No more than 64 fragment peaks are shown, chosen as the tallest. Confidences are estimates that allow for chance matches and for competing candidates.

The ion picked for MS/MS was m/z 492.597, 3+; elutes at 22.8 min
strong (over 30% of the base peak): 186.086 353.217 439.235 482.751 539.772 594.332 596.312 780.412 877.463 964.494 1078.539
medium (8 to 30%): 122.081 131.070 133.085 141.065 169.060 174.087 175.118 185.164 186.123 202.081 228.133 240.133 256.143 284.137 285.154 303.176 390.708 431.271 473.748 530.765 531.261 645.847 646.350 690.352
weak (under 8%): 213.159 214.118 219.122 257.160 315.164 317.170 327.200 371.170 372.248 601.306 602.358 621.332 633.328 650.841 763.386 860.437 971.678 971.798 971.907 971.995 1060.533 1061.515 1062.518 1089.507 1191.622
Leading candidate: ANVINSPWYKQR - secure, 99%
Mods: none
Chemical formula: C67H102N20O18
Backbone bonds with an ion: 10 of 11
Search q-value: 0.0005
Observed mass: 1474.769 Da
Residues whose order the peaks leave open: A1-N2
Peak identities:
y1	175.118
y2	303.176
y3	431.271
y4	594.332
y5	780.412
y5++	390.708
y6	877.463
y6++	439.235
y7	964.494
y7++	482.751
y8	1078.539
y8++	539.772
y9	1191.622
y9++	596.312
y10++	645.847
b2	186.086
b3	285.154
y5-NH3	763.386
y6-NH3	860.437
y7-H2O++	473.748
y8-H2O	1060.533
y8-NH3	1061.515
y8-H2O++	530.765
y8-NH3++	531.261
b2-NH3	169.060
a3	257.160
internal NS-CO	174.087
internal VI-CO	185.164
internal NV-CO	186.123
internal NS	202.081
internal VI	213.159
internal NV	214.118
internal IN	228.133
internal PW-CO	256.143
internal PW	284.137
internal INS	315.164
internal NVI	327.200
internal SPW	371.170
y10++ 13C	646.350
y8-NH3 13C	1062.518

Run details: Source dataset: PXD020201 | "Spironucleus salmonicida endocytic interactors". Origin (species): Spironucleus salmonicida. The study looks at the endocytic system of Giardia lamblia and related metamonads, including clathrin heavy chain (CHC) and light chain across lineages. For Spironucleus salmonicida, HA-tagged CHC interactors were identified by native (non-cross-linked) co-immunoprecipitation, with co-IPs from non-transgenic wild-type parasites as controls. Conditions of this sample: extract: native anti-HA co-immunoprecipitation eluate. Proteins were digested with trypsin. Instrument for these spectra: Orbitrap Fusion Lumos.